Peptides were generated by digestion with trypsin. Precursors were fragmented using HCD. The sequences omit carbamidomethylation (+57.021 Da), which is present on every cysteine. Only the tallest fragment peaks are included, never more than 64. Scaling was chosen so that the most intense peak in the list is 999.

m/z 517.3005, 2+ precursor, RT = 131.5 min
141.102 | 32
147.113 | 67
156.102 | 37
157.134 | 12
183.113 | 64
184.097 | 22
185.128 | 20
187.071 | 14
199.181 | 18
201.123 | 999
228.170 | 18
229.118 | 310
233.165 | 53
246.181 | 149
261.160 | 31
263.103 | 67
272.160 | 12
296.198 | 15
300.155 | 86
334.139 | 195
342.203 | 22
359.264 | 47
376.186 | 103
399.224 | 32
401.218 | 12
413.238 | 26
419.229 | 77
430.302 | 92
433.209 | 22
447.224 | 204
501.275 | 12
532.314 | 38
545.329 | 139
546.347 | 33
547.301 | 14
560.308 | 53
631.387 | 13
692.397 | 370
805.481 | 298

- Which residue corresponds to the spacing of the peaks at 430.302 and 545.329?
  The peaks are 115.027 apart, matching aspartate (D) with residue mass 115.027.

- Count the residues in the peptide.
  The peptide has 9 residues.

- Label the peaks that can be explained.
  [(147.11, "y1"), (157.13, "int AI-CO"), (185.13, "int AI"), (187.07, "int DA"), (201.12, "a2"), (228.17, "y2-H2O"), (229.12, "b2"), (233.17, "int LF-CO"), (246.18, "y2"), (261.16, "int LF"), (263.10, "int FD"), (300.16, "int DAI"), (334.14, "int FDA"), (342.20, "b3"), (359.26, "y3"), (376.19, "int LFD"), (399.22, "int DAIV"), (430.30, "y4"), (447.22, "int LFDA"), (545.33, "y5"), (692.40, "y6"), (805.48, "y7")]

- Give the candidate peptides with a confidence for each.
  DLLFDAIVK
Certainty: secure